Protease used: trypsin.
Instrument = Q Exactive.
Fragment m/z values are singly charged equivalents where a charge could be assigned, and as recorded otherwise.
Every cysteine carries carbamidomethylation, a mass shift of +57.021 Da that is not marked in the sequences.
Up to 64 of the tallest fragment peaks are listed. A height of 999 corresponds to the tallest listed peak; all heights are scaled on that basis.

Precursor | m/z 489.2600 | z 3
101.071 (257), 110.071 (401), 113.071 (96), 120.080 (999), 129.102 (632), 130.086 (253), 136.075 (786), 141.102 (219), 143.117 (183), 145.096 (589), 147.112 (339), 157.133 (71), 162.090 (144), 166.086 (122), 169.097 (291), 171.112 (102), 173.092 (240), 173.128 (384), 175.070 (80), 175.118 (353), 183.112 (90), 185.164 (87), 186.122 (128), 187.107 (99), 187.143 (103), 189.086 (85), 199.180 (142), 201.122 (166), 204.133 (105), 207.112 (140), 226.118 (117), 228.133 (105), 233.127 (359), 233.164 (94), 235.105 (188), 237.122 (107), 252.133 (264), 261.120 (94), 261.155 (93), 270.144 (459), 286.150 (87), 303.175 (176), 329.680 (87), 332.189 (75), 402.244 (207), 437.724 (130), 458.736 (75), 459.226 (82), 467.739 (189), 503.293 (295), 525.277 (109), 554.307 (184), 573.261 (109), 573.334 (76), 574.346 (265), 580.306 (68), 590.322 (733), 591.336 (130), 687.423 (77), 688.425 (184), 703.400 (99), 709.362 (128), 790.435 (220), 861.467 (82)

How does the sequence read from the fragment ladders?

Neutral mass 1464.758 Da (precursor m/z 489.2600, 3+).

y series, C-terminal residue first, counted from water plus a proton (19.018):
y1 175.118: +156.100 = R
y2 303.175: +128.057 = Q
y3 402.244: +99.069 = V
y4 503.293: +101.049 = T
y5 590.322: +87.029 = S
y6 703.400: +113.078 = L/I
y7 790.435: +87.035 = S
y8 861.467: +71.032 = A
What is left from the last y ion to MH+: 604.30 = unidentified residues

With a proton (1.007) as the starting point, the b ladder from the N-terminus reads:
b2 173.092: +172.085 = perhaps A + T (order unknown)
b3 270.144: +97.052 = P

The complement of y 861.467 lies 335.16 from b 270.144: unidentified residues

Putting the steps together: <gap 172.085>P<gap 335.16>ASLSTVQR. This is not a full sequence. Each L may be isoleucine.

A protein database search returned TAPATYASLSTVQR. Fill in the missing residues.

Gap 172.085 -> TA (172.085)
Gap 335.16 -> ATY (335.148)
Total: 1464.757 Da calculated, 1464.758 Da from the precursor.

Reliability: 99%
Fragment ions: 175.118 -> y1, 303.175 -> y2, 402.244 -> y3, 503.293 -> y4, 590.322 -> y5, 703.400 -> y6, 790.435 -> y7, 861.467 -> y8, 173.092 -> b2, 270.144 -> b3, 286.150 -> y2-NH3, 252.133 -> b3-H2O, 145.096 -> a2, 101.071 -> Q immonium, 136.075 -> Y immonium